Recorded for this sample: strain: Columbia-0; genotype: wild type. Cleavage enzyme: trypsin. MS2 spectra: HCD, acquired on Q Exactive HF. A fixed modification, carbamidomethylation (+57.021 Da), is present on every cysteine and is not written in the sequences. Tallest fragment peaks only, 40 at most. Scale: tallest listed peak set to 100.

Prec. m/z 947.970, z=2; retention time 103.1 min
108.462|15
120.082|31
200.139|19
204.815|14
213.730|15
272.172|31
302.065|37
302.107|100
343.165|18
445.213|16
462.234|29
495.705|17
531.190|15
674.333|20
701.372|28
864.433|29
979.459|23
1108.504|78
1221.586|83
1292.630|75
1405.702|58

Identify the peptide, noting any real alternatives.
  FGDGLLAIEDYPQGFPR, probability 0.99

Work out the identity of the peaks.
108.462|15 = unassigned
120.082|31 = imm F
200.139|19 = unassigned
204.815|14 = unassigned
213.730|15 = unassigned
272.172|31 = y2
302.065|37 = unassigned
302.107|100 = unassigned
343.165|18 = unassigned
445.213|16 = unassigned
462.234|29 = unassigned
495.705|17 = unassigned
531.190|15 = unassigned
674.333|20 = unassigned
701.372|28 = y6
864.433|29 = y7
979.459|23 = y8
1108.504|78 = y9
1221.586|83 = y10
1292.630|75 = y11
1405.702|58 = y12

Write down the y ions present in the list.
y2, y6, y7, y8, y9, y10, y11 and y12.

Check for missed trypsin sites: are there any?
Zero missed sites.